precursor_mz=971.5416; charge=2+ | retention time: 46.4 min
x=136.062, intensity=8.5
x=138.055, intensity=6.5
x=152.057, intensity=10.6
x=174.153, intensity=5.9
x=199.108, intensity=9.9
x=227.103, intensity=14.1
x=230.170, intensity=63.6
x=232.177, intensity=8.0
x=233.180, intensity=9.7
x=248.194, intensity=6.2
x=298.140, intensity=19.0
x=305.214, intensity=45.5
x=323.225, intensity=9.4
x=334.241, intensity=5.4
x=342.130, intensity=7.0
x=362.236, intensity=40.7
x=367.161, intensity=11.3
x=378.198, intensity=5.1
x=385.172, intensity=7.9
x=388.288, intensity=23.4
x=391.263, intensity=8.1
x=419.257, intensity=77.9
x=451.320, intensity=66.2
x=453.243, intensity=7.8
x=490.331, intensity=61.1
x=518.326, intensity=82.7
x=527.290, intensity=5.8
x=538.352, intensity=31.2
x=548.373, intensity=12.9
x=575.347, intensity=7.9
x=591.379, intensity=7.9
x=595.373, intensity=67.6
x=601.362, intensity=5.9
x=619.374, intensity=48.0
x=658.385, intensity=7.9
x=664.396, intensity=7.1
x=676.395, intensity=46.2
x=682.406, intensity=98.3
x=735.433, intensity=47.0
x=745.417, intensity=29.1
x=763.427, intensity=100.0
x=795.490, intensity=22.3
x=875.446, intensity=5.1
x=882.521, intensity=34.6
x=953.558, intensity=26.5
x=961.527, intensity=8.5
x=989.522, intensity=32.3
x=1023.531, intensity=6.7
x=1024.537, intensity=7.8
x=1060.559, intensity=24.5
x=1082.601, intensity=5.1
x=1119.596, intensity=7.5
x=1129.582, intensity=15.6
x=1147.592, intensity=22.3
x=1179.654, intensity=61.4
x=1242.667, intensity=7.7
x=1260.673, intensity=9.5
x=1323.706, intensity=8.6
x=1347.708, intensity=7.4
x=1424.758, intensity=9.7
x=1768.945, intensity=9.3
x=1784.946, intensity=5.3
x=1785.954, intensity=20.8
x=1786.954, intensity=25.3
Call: [+304.2071]-GGVTGSPEASISGSK[+304.2071]
How sure: 0.99
Chemical formula: C70[13C]14H142N18[15N]4O29 | Mass error: +1.1 ppm | Protein match: AHNAK nucleoprotein (Ahnak, E9Q616) | Location: 5499-5513 | Taxon: Mus musculus | Neutral mass: 1941.069 Da | Order not fixed by the main ion series: none
What each peak is: b6 at 763.427 | y4 at 682.406 | b3 at 518.326 | b2 at 419.257 | y3 at 595.373 | y1 at 451.320 | y9 at 1179.654 | a3 at 490.331 | b4 at 619.374 | a6 at 735.433 | b5 at 676.395 | cleaved tag at 305.214 | b1 at 362.236 | y6 at 882.521 | b8 at 989.522 | y2 at 538.352 | b6-H2O at 745.417 | y7 at 953.558 | b9 at 1060.559 | y5 at 795.490 | b10 at 1147.592 | int. PEA at 298.140 | b10-H2O at 1129.582 | int. PE at 227.103 | int. PE-CO at 199.108 | y12 at 1424.758 | b11 at 1260.673 | y11 at 1323.706 | a8 at 961.527 | a2 at 391.263 | b5-H2O at 658.385 | int. SPEA at 385.172 | a4 at 591.379 | b11-H2O at 1242.667 | a10 at 1119.596 | b12 at 1347.708 | y4-H2O at 664.396 | b4-H2O at 601.362 | a1 at 334.241 | y8 at 1082.601

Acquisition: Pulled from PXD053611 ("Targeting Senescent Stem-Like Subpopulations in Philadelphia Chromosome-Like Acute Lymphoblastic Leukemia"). Organism: Mus musculus. The sample: run type: fraction series; material: leukemia cells from xenograft; health: CRLF2-rearranged Ph-like B-cell acute lymphoblastic leukemia; treatment: ruxolitinib in vivo; extract: TiO2 phosphopeptide enrichment; mixed channels: ruxolitinib 0, 3, 7, 28, 56 days in two xenograft models; fraction: 14. The proteins had been digested by trypsin. Acquired on Q Exactive HF with HCD.